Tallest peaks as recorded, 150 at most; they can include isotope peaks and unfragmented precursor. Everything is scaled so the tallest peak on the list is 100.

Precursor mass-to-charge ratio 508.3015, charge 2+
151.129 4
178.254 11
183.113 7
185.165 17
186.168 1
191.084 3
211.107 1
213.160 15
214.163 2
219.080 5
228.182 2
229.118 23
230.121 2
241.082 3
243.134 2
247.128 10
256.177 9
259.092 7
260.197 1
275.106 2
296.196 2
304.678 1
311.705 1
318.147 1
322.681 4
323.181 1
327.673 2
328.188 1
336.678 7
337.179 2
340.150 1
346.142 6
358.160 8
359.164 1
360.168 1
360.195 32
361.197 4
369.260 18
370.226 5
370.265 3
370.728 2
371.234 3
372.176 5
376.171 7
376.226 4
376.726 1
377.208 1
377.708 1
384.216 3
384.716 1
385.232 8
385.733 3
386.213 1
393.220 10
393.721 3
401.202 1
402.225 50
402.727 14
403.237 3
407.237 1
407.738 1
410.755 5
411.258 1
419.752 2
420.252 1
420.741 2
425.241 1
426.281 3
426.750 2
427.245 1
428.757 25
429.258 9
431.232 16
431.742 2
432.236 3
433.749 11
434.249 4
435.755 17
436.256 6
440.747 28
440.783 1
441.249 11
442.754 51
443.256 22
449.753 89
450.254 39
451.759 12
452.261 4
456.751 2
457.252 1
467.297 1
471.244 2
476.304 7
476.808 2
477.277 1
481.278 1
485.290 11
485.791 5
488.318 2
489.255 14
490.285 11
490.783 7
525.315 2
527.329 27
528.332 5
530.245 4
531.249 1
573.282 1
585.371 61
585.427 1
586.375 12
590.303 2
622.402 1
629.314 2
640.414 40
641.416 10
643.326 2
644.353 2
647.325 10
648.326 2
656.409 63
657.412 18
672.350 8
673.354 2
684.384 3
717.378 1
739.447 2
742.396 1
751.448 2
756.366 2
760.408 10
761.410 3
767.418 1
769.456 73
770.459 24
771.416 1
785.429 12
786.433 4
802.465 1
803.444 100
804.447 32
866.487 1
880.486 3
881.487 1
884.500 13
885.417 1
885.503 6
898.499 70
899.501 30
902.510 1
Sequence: LVM[Oxidation]APRTVL, probability 99%
Modifications: oxidation on M3
Molecular formula: C45H82N12O12S
Theoretical neutral mass: 1014.5896 Da
Error: -1.1 ppm
Intensity explained: 44%
Cleavages seen: 8 of 8
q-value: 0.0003
Protein's organism: Homo sapiens
Order taken from the database: none
Fragment annotation: 185.165: a2, 186.168: a2 isotope, 191.084: int. M[Oxidation]A-CO, 213.160: b2, 214.163: b2 isotope, 219.080: int. M[Oxidation]A, 296.196: b3-CH4SO, 318.147: int. VM[Oxidation]A, 360.195: b3, 361.197: b3 isotope, 370.226: y7-CH4SO^2+, 370.728: y7-CH4SO^2+ isotope, 384.216: b7-H2O^2+, 384.716: b7-H2O^2+ isotope, 393.220: b7^2+, 393.721: b7^2+ isotope, 402.225: y7^2+, 402.727: y7^2+ isotope, 403.237: a4, 431.232: b4, 432.236: b4 isotope, 433.749: b8-H2O^2+, 434.249: b8-H2O^2+ isotope, 442.754: b8^2+, 443.256: b8^2+ isotope, 451.759: y8^2+, 452.261: y8^2+ isotope, 476.304: p-CH4SO^2+, 476.808: p-CH4SO^2+ isotope, 488.318: y4, 585.371: y5, 586.375: y5 isotope, 656.409: y6, 657.412: y6 isotope, 684.384: b6, 739.447: y7-CH4SO, 767.418: b7-H2O, 785.429: b7, 786.433: b7 isotope, 803.444: y7, 804.447: y7 isotope, 866.487: b8-H2O, 884.500: b8, 885.503: b8 isotope, 902.510: y8
Apparently also in the isolation window: RVIGTLEEV, 2+, precursor 508.29. Ions: 247.128: y2, 256.177: b2, 369.260: b3, 376.171: y3, 426.281: b4, 489.255: y4, 527.329: b5, 590.303: y5, 640.414: b6, 647.325: y6, 760.408: y7, 769.456: b7, 898.499: b8

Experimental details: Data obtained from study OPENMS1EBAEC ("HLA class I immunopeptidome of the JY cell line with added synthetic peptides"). Sample from Homo sapiens. Experimental condition: strain: JY cell line. The analysis was done without digesting the sample with a protease. Dissociation method: CID.